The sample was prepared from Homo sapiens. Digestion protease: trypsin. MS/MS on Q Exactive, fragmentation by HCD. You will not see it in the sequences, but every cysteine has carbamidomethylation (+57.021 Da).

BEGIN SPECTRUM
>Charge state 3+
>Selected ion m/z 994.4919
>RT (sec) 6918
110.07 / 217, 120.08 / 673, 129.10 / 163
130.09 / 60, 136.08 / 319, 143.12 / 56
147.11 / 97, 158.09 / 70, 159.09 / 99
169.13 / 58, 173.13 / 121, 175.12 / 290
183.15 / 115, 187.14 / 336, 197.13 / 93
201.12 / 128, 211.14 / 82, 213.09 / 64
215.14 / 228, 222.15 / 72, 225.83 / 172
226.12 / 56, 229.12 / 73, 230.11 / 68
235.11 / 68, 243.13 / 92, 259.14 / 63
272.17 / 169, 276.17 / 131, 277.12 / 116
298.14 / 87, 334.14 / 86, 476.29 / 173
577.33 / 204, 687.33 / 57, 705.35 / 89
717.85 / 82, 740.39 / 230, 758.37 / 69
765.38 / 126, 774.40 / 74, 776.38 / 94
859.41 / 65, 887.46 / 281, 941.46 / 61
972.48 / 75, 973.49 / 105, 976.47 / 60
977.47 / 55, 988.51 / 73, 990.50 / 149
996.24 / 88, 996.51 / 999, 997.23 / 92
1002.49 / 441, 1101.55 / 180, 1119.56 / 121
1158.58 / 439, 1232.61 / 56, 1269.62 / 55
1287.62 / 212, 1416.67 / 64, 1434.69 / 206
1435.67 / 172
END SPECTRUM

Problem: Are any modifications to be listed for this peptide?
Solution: Modifications to report: none.

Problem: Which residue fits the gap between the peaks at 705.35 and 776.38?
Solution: Subtraction gives 71.03, which matches the residue mass of alanine (A) (71.04).

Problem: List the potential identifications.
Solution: TLSSSTQATLEIDSLFEGVDFYTSITR, 0.99

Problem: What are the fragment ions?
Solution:
175.12	y1
276.17	y2
476.29	y4
577.33	y5
740.39	y6
887.46	y7
1002.49	y8
1101.55	y9
1158.58	y10
1287.62	y11
717.85	y12++
774.40	y13++
215.14	b2
705.35	b7
776.38	b8
990.50	b10
1119.56	b11
1434.69	b14
158.09	y1-NH3
259.14	y2-NH3
1269.62	y11-H2O
765.38	y13-H2O++
197.13	b2-H2O
687.33	b7-H2O
758.37	b8-H2O
859.41	b9-H2O
972.48	b10-H2O
973.49	b10-NH3
1416.67	b14-H2O
187.14	a2
173.13	LS-CO internal
201.12	LS internal
229.12	ID internal
230.11	TQ internal
243.13	LE internal
277.12	FE internal
334.14	FEG internal
120.08	immonium F
136.08	immonium Y